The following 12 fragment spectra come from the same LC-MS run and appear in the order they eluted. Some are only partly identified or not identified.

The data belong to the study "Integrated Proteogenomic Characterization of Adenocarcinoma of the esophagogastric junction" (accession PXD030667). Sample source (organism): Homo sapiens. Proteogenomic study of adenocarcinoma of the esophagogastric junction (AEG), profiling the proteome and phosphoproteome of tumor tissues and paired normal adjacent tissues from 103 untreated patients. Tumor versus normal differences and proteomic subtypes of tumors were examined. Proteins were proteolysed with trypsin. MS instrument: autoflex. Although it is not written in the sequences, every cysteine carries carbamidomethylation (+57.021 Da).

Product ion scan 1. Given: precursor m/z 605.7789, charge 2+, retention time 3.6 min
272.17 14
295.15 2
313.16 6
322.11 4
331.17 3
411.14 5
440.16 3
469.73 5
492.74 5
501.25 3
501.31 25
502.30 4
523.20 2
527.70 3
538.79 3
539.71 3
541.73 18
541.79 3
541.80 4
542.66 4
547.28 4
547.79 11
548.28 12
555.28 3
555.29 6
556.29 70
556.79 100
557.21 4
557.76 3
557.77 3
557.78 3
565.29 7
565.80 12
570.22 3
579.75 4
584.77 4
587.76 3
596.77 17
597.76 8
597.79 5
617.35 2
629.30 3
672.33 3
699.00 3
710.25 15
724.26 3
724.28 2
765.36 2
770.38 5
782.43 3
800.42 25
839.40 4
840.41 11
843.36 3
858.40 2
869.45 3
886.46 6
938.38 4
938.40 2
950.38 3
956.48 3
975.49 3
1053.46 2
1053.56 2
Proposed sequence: RSS(ph)PSDTRPK (0.20) / RS(ph)SPSDTRPK (0.10)
Identified fragments, taking the likeliest candidate: b(3)-H3PO4 at 313.16, b(3) at 411.14, y(4) at 501.31, p-H3PO4 2+ at 556.79, p-H2O 2+ at 596.77, b(6) at 710.25, y(7)-H2O at 782.43, y(7) at 800.42, y(8)-H3PO4 at 869.45, b(8)-NH3 at 950.38, y(9)-H3PO4 at 956.48

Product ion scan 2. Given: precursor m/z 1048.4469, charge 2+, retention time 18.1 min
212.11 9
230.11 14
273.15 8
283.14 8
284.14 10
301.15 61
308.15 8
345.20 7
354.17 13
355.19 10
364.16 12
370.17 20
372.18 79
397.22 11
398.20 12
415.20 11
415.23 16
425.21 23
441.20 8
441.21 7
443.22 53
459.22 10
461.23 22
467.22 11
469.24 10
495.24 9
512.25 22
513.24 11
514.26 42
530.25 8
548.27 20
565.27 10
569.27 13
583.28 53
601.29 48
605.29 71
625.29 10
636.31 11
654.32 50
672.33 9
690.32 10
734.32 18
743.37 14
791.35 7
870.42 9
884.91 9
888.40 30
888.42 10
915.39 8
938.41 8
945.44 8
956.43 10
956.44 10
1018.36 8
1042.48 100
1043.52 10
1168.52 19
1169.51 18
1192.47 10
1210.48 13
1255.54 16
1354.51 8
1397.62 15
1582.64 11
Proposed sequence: AASAAAASAASGS(ph)PGPGEGSAGGEK (0.85) / AASAAAASAAS(ph)GSPGPGEGSAGGEK (0.10)
Identified fragments, taking the likeliest candidate: b(3)-H2O at 212.11, b(3) at 230.11, a(4) at 273.15, b(4)-H2O at 283.14, b(4) at 301.15, b(5)-H2O at 354.17, b(5) at 372.18, a(6) at 415.23, b(6)-H2O at 425.21, b(6) at 443.22, y(5) at 461.23, y(12)-NH3 2+ at 513.24, b(7) at 514.26, y(6)-H2O at 530.25, y(6) at 548.27, b(8)-H2O at 583.28, b(8) at 601.29, y(7) at 605.29, b(9)-H2O at 654.32, b(9) at 672.33, y(8) at 734.32, b(10) at 743.37, y(9) at 791.35, y(22)-H3PO4 2+ at 884.91, y(10) at 888.40, y(11) at 945.44, b(13)-H3PO4 at 956.44, y(12) at 1042.48, y(14)-H3PO4 at 1168.52, y(13)-NH3 at 1192.47, y(15)-H3PO4 at 1255.54, y(17)-H3PO4 at 1397.62, y(18) at 1582.64

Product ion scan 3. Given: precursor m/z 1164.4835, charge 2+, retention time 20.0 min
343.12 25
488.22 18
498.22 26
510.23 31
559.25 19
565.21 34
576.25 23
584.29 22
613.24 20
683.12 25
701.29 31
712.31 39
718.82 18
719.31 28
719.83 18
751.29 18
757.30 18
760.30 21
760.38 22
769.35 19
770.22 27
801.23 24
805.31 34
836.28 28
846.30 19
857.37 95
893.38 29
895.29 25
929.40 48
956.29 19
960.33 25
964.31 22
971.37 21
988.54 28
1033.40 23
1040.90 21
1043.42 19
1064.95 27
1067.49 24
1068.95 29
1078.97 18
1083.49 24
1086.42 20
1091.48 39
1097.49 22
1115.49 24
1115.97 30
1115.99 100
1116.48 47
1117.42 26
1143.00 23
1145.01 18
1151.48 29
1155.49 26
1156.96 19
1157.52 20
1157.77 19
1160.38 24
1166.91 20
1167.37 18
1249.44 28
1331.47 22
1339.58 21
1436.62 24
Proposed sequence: LEGSSSEDSPPEGQAPPSHS(ph)PR (0.60) / LEGSSSEDSPPEGQAPPS(ph)HSPR (0.10)
Identified fragments, taking the likeliest candidate: y(13) 2+ at 718.82, y(6) at 760.30, b(8) at 805.31, y(7) at 857.37, b(10)-H2O at 971.37, y(20) 2+ at 1043.42, p-H3PO4 2+ at 1115.49, p-H2O 2+ at 1155.49, y(12) at 1339.58, y(13) at 1436.62

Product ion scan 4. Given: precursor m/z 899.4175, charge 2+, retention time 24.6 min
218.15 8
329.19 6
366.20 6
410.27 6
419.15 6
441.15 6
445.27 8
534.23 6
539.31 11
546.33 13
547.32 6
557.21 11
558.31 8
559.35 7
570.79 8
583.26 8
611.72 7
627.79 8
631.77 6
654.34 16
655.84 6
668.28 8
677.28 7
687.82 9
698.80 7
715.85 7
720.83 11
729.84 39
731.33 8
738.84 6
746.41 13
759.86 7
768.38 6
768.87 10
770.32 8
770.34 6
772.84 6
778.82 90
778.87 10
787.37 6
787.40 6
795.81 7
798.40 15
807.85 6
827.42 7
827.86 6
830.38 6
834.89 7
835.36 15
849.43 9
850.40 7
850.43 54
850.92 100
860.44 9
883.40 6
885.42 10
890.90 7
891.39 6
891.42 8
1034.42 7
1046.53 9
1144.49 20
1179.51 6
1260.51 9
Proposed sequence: KLPAEN(deam)GSSS(ph)AETLNAK (0.80)
Identified fragments: y(2) at 218.15, b(4) at 410.27, y(4) at 445.27, b(5) at 539.31, y(5) at 546.33, internal PAEN(deam)GS at 557.21, b(6) at 654.34, b(13)-H2O 2+ at 668.28, b(13) 2+ at 677.28, y(15)-H3PO4 2+ at 729.84, y(7) at 746.41, y(15)-NH3 2+ at 770.32, y(15) 2+ at 778.82, b(8) at 798.40, y(16) 2+ at 835.36, p-H3PO4 2+ at 850.43, b(9) at 885.42, p-NH3 2+ at 890.90, b(10)-H2O at 1034.42, y(11)-H3PO4 at 1046.53, y(11) at 1144.49

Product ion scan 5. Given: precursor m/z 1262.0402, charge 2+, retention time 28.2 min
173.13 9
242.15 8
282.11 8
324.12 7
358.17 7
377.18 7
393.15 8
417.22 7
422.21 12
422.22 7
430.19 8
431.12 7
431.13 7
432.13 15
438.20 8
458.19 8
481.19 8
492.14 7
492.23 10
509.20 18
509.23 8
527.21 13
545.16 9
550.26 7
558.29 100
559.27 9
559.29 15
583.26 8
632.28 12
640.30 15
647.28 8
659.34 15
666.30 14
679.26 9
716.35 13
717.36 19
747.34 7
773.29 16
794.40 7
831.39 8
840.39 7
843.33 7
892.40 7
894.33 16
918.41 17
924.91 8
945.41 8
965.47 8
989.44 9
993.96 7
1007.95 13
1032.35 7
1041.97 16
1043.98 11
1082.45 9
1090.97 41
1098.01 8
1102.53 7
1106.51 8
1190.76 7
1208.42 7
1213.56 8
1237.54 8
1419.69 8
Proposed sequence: VDQPS(ph)PSAQDTQSIASDGTPQGEK (0.55) / VDQPSPSAQDTQS(ph)IASDGTPQGEK (0.15) / VDQPSPS(ph)AQDTQSIASDGTPQGEK (0.10) / VDQPSPSAQDT(ph)QSIASDGTPQGEK (0.05)
Identified fragments, taking the likeliest candidate: b(4)-H2O at 422.21, b(5)-H3PO4 at 509.23, y(5) at 558.29, y(6) at 659.34, y(7) at 716.35, b(7)-H2O at 773.29, y(8) at 831.39, b(9)-H3PO4 at 892.40, y(9) at 918.41, y(10) at 989.44, y(21)-H3PO4 2+ at 1041.97, y(21)-NH3 2+ at 1082.45, y(21) 2+ at 1090.97, y(11) at 1102.53

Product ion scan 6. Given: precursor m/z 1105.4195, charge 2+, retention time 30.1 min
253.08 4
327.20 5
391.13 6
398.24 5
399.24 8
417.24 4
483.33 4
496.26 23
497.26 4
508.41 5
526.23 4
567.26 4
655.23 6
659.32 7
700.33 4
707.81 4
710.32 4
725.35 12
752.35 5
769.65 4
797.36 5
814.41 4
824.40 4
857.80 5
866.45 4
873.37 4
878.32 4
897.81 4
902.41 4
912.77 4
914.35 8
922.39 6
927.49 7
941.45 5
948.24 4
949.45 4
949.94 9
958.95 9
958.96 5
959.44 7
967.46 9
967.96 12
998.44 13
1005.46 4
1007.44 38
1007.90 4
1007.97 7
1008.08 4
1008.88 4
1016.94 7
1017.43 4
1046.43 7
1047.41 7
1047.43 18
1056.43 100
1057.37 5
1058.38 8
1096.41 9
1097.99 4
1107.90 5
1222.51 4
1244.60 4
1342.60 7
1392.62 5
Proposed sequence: LVNALS(ph)EDTGHS(ph)S(ph)YPSHR (0.40) / LVNALS(ph)EDT(ph)GHSS(ph)YPSHR (0.15) / LVNALS(ph)EDT(ph)GHS(ph)SYPSHR (0.10)
Identified fragments, taking the likeliest candidate: b(3) at 327.20, b(4) at 398.24, y(4) at 496.26, y(5) at 659.32, b(8)-H3PO4 at 824.40, b(15)-NH3 2+ at 897.81, b(8) at 922.39, p-H3PO4 2+ at 1056.43, p-H2O 2+ at 1096.41

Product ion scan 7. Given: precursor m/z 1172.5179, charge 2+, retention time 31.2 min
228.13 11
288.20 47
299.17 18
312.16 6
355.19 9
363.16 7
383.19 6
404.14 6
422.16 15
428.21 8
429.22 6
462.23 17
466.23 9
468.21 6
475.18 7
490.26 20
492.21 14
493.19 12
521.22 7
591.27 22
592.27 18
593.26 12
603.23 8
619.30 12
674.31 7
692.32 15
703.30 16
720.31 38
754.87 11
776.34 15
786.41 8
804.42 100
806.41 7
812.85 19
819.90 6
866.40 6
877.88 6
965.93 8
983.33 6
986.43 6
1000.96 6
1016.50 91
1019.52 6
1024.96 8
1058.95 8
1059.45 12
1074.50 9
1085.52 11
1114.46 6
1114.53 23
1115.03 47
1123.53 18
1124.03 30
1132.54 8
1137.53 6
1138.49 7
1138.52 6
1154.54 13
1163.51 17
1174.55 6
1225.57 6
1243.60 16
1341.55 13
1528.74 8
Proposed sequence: VQAYEEPSVAS(ph)SPN(deam)GKESDLR (0.90)
Identified fragments: b(2) at 228.13, y(2) at 288.20, b(3) at 299.17, internal QAY at 363.16, internal YEE-H2O at 404.14, internal YEE at 422.16, b(4) at 462.23, y(4) at 490.26, internal QAYE at 492.21, b(5) at 591.27, y(5) at 619.30, a(6) at 692.32, b(6) at 720.31, y(7)-H2O at 786.41, y(7) at 804.42, y(15) 2+ at 812.85, b(9)-NH3 at 986.43, y(9) at 1016.50, y(19) 2+ at 1058.95, y(19) 2+ M+1 at 1059.45, b(10) at 1074.50, y(10)-H2O at 1085.52, y(20)-NH3 2+ at 1114.46, p-H3PO4 2+ at 1123.53, p-H3PO4 2+ M+1 at 1124.03, p-H2O 2+ at 1163.51, y(12)-H3PO4 at 1243.60, y(12) at 1341.55

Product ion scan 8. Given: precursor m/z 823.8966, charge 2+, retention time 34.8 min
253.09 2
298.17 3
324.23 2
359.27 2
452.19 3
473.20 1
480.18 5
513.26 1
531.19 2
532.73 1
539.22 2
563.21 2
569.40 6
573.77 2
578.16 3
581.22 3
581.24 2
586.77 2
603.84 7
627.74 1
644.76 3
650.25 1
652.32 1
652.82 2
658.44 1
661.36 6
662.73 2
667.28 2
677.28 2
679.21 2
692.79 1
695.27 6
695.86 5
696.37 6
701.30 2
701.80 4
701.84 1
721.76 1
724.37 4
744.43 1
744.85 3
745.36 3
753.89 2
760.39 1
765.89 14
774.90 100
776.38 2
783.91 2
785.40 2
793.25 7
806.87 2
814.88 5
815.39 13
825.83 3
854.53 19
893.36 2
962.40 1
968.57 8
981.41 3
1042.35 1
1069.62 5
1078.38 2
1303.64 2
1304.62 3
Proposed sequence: TGS(ph)DHTNPTSPLLVK (0.99)
Identified fragments: internal SPL at 298.17, internal PLL at 324.23, y(3) at 359.27, b(5)-H3PO4 at 480.18, b(10)-NH3 2+ at 531.19, y(5) at 569.40, b(5) at 578.16, b(6)-H3PO4 at 581.22, y(11) 2+ at 603.84, b(12) 2+ at 644.76, b(13)-H3PO4 2+ at 652.32, b(13)-H3PO4 2+ M+1 at 652.82, y(12) 2+ at 661.36, b(6) at 679.21, b(13)-NH3 2+ at 692.79, b(7)-H3PO4 at 695.27, y(13)-H3PO4 2+ at 695.86, b(13) 2+ at 701.30, b(14)-H3PO4 2+ at 701.84, y(14)-H3PO4 2+ at 724.37, y(13) 2+ at 744.85, y(13) 2+ M+1 at 745.36, p-H3PO4 2+ at 774.90, b(7) at 793.25, p-H2O 2+ at 814.88, p-NH3 2+ at 815.39, y(8) at 854.53, b(9)-H3PO4 at 893.36, y(9) at 968.57, y(10) at 1069.62, b(10) at 1078.38, b(13)-H3PO4 at 1303.64

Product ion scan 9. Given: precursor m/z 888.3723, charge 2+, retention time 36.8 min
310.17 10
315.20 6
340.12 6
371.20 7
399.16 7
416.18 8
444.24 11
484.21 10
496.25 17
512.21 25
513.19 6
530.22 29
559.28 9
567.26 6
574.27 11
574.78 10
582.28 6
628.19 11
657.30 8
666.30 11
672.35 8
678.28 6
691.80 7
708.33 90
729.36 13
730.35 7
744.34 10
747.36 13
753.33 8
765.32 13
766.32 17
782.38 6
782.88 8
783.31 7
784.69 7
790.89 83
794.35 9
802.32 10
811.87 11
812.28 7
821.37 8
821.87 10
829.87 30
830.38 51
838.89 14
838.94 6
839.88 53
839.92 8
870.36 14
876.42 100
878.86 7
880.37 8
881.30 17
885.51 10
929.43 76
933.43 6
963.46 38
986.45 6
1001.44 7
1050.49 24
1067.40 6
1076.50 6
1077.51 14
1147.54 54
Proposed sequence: ATSS(ph)SNPSSPAPDWYK isolated at M+1 (0.40) / ATS(ph)SSNPSSPAPDWYK isolated at M+1 (0.25) / ATSSS(ph)NPSSPAPDWYK isolated at M+1 (0.20) / AT(ph)SSSNPSSPAPDWYK isolated at M+1 (0.10)
Identified fragments, taking the likeliest candidate: y(2) at 310.17, internal PDW at 399.16, b(5)-H3PO4 at 416.18, y(3) at 496.25, b(6)-H3PO4 at 530.22, internal PAPDW at 567.26, y(10) 2+ at 574.27, b(6) at 628.19, y(5) at 708.33, b(8) at 812.28, y(7) at 876.42, p-H2O 2+ at 878.86, b(9)-H2O at 881.30, y(8) at 963.46, y(9) at 1050.49, b(11) at 1067.40, y(10) at 1147.54

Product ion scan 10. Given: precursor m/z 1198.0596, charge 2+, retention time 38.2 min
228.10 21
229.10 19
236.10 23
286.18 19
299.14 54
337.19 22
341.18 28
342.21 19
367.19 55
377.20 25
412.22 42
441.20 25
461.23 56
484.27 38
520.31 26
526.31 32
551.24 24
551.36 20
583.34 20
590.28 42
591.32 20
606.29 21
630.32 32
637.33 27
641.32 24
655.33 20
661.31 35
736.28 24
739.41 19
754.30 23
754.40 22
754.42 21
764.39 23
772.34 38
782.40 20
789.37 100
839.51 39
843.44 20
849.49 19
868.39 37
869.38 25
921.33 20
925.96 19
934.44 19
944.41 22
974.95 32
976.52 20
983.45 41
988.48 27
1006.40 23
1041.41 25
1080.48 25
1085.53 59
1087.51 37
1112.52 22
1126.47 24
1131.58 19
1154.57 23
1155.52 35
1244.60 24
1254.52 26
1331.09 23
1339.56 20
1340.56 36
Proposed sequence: LGSTAPQVLSTSS(ph)PAQQAENEAK isolated at M+1 (0.80) / LGSTAPQVLSTS(ph)SPAQQAENEAK isolated at M+1 (0.10) / LGSTAPQVLS(ph)TSSPAQQAENEAK isolated at M+1 (0.05)
Identified fragments, taking the likeliest candidate: b(4)-H2O at 341.18, b(5)-H2O at 412.22, y(4) at 461.23, y(5) at 590.28, b(7)-H2O at 637.33, b(7) at 655.33, y(6) at 661.31, b(8) at 754.42, y(7)-NH3 at 772.34, y(7) at 789.37, b(9)-H2O at 849.49, y(9) at 988.48, y(10) at 1085.53, y(21) 2+ at 1112.52, y(11)-H3PO4 at 1154.57, y(12) at 1339.56, y(12) M+1 at 1340.56

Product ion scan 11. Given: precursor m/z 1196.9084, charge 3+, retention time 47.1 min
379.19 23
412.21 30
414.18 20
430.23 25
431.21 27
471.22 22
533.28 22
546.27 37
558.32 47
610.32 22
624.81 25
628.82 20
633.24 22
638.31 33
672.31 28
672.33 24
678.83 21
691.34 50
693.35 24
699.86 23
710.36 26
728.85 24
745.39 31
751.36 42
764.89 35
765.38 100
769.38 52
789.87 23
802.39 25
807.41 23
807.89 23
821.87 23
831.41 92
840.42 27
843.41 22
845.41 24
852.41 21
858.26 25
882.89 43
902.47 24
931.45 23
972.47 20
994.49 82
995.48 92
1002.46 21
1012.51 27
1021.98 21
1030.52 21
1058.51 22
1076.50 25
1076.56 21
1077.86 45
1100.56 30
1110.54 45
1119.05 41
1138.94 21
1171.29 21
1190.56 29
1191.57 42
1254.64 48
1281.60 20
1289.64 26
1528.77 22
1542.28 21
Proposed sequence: IFPPETSASVAAT(ph)PPPSTASAPAAVNSSASADKPLSN (0.75)
Identified fragments: internal PPPS at 379.19, y(4)-H2O at 412.21, y(4) at 430.23, internal FPPE at 471.22, y(5) at 558.32, y(14)-NH3 2+ at 672.33, y(16) 2+ at 764.89, y(8) at 831.41, b(8) at 843.41, y(9) at 902.47, y(10)-NH3 at 972.47, y(11)-H2O at 1058.51, y(11) at 1076.50, b(11) at 1100.56, y(24)-NH3 2+ at 1110.54, y(24) 2+ at 1119.05, y(12) at 1190.56, y(12) M+1 at 1191.57, b(13)-H3PO4 at 1254.64, y(13) at 1289.64, y(16) at 1528.77

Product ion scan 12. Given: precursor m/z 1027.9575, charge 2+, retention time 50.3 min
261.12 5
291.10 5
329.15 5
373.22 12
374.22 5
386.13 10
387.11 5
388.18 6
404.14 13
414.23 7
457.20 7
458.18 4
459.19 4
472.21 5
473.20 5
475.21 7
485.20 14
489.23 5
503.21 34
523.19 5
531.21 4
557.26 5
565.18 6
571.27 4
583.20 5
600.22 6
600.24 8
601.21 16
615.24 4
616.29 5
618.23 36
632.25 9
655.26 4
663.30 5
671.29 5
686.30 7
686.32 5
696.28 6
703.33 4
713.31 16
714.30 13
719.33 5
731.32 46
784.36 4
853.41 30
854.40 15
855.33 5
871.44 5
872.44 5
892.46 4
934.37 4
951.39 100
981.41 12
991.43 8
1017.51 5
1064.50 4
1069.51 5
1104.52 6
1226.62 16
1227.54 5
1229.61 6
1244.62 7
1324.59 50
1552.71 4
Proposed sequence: DSSNVDLPYIPAENS(ph)PTR (0.90)
Identified fragments: internal PY at 261.12, internal NVD at 329.15, y(3) at 373.22, b(4)-H2O at 386.13, b(4)-NH3 at 387.11, internal SSNV at 388.18, b(4) at 404.14, a(5) at 475.21, b(5)-H2O at 485.20, b(5) at 503.21, y(4)-NH3 at 523.19, b(6)-H2O at 600.22, b(6)-NH3 at 601.21, b(6) at 618.23, b(7)-H2O at 713.31, b(7)-NH3 at 714.30, y(12) 2+ at 719.33, b(7) at 731.32, y(8)-H3PO4 at 853.41, y(8)-NH3 at 934.37, y(8) at 951.39, b(9) at 991.43, y(9) at 1064.50, b(10) at 1104.52, y(11)-H3PO4 at 1226.62, y(10) at 1227.54, y(11) at 1324.59, y(13) at 1552.71